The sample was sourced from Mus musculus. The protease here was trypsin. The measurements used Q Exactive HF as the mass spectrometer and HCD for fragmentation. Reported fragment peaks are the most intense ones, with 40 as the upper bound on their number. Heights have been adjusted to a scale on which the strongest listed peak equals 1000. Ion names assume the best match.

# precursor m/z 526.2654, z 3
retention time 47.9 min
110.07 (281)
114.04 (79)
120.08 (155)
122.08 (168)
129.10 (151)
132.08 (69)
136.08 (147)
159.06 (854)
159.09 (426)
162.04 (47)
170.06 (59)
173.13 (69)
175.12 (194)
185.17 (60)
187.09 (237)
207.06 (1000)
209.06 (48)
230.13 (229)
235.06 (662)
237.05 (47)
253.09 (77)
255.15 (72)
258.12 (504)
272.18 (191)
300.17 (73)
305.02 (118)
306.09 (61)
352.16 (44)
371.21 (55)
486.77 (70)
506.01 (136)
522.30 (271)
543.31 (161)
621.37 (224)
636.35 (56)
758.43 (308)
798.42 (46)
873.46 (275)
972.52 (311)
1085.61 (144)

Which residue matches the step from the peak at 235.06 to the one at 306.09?
That is a gap of 71.03, so it matches alanine (A) (residue mass 71.04).

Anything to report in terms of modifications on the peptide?
No, nothing to report.

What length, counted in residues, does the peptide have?
13 residues.

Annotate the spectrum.
mz,ion
110.07,imm H
136.08,imm Y
159.09,imm W
175.12,y(1)+
207.06,a(2)+
230.13,internal AW-CO
235.06,b(2)+
253.09,internal DH
258.12,internal AW
272.18,internal WL-CO
300.17,internal WL
306.09,b(3)+
352.16,internal VDH
371.21,y(6)-NH3++
486.77,y(8)++
522.30,y(4)+
543.31,y(9)++
621.37,y(5)+
636.35,y(10)++
758.43,y(6)+
873.46,y(7)+
972.52,y(8)+
1085.61,y(9)+

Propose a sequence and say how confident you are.
* CMAWLVDHVYAIR (99%)

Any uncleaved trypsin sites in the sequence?
Zero missed sites.

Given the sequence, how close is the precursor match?
Since the calculated m/z is 526.2636, the error works out to +3.4 ppm.

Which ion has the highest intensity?
m/z 207.06 is identified as a(2)+, representing the first 2 residues (CM), charge 1+, minus CO.

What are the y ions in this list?
y1, y4, y5, y6, y7, y8, y9 and y10.